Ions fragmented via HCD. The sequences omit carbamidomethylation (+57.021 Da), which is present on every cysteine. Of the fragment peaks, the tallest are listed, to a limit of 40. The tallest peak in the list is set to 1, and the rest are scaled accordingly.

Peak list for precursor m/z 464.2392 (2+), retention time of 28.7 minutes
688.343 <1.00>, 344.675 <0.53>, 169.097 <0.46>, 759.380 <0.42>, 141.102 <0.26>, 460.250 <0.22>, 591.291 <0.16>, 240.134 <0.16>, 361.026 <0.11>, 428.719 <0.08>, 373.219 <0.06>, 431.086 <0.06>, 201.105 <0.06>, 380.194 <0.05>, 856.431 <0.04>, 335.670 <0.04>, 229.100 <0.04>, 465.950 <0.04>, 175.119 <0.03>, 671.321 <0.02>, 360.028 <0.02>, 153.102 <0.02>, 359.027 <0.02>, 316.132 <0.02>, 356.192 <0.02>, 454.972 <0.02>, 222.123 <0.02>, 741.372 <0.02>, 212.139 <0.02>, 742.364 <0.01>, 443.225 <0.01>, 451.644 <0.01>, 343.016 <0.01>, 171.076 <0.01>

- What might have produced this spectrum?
  APAPMSPTR
Confidence in the match: very high

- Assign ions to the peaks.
  141.102 a2, 169.097 b2, 175.119 y1, 201.105 PM-CO internal, 212.139 a3, 222.123 b3-H2O, 229.100 PM internal, 240.134 b3, 316.132 PMS internal, 335.670 y6-H2O++, 344.675 y6++, 356.192 y3-NH3, 373.219 y3, 380.194 y7++, 428.719 y8++, 443.225 y4-NH3, 460.250 y4, 591.291 y5, 671.321 y6-NH3, 688.343 y6, 741.372 y7-H2O, 759.380 y7, 856.431 y8

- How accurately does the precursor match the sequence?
  m/z (calc) = 464.2395; error = -0.6 ppm.

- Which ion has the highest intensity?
  m/z 688.343 is y6: the last 6 residues (PMSPTR), charge 1+.

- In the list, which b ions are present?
  b2 and b3.